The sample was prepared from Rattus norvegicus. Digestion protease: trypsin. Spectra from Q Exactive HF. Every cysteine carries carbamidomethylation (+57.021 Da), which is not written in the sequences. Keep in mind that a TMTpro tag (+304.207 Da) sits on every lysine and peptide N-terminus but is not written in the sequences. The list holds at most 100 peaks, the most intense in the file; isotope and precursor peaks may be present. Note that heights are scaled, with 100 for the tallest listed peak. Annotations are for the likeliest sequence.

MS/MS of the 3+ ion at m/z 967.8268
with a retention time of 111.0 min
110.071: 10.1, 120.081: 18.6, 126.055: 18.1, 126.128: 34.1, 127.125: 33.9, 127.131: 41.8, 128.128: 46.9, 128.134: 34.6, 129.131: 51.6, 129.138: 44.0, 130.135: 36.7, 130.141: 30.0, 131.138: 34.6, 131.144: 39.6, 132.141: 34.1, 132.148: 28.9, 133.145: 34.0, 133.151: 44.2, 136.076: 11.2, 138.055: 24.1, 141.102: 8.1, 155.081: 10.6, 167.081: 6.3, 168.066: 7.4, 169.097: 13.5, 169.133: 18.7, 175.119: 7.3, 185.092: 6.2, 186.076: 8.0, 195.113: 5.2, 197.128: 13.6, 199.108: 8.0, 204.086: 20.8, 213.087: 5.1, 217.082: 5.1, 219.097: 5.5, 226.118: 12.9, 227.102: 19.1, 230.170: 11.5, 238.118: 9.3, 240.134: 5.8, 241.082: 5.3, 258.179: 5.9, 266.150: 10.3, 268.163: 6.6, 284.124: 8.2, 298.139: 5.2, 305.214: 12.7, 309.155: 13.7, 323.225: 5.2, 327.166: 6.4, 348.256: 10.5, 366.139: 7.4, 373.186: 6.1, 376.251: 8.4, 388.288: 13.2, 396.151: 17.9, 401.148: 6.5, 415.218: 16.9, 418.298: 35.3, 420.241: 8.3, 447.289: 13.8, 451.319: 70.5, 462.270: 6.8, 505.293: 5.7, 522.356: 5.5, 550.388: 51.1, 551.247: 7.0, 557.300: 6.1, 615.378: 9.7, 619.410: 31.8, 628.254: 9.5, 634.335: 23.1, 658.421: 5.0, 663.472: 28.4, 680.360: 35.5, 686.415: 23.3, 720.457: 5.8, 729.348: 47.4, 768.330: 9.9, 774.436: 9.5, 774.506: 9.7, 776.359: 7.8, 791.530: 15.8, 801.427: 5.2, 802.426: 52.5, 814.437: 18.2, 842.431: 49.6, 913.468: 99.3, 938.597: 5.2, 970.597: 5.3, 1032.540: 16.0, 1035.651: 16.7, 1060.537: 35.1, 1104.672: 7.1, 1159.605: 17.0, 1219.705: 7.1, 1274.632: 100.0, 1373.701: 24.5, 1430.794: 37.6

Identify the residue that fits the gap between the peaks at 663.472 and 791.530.
The step is 128.058; glutamine (Q) has residue mass 128.059 and matches it.

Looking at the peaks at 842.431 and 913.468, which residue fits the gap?
The spacing comes out at 71.037. That corresponds to alanine (A), residue mass 71.037.

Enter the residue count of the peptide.
20 residues.

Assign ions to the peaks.
* 451.319 = y1 +K
* 550.388 = y2 +V
* 663.472 = y3 +I
* 791.530 = y4 +Q
* 938.597 = y5 +F
* 1035.651 = y6 +P
* 420.241 = b1 +D
* 557.300 = b2 +H
* 729.348 = b4 +GD
* 842.431 = b5 +L
* 913.468 = b6 +A
* 1060.537 = b7 +F
* 1159.605 = b8 +V
* 1274.632 = b9 +D
* 1373.701 = b10 +V
* 774.506 = y4-NH3
* 1104.672 = y7-H3PO4
* 1219.705 = y8-H3PO4
* 1430.794 = y10-H3PO4
* 814.437 = a5
* 1032.540 = a7
* 169.133 = internal-VP-CO
* 197.128 = internal-VP
* 373.186 = internal-PFQ
* 110.071 = imm. H
* 120.081 = imm. F
* 305.214 = whole tag
* 126.128 = reporter
* 127.125 = reporter
* 127.131 = reporter
* 128.128 = reporter
* 128.134 = reporter
* 129.131 = reporter
* 129.138 = reporter
* 130.135 = reporter
* 130.141 = reporter
* 131.138 = reporter
* 131.144 = reporter
* 132.141 = reporter
* 132.148 = reporter
* 133.145 = reporter
* 133.151 = reporter

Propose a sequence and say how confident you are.
DHGDLAFVDVPNDS[Phospho]PFQIVK
Confidence: confident, 99%

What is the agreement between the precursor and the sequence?
The mass error is -0.7 ppm, as the calculated m/z is 967.8275.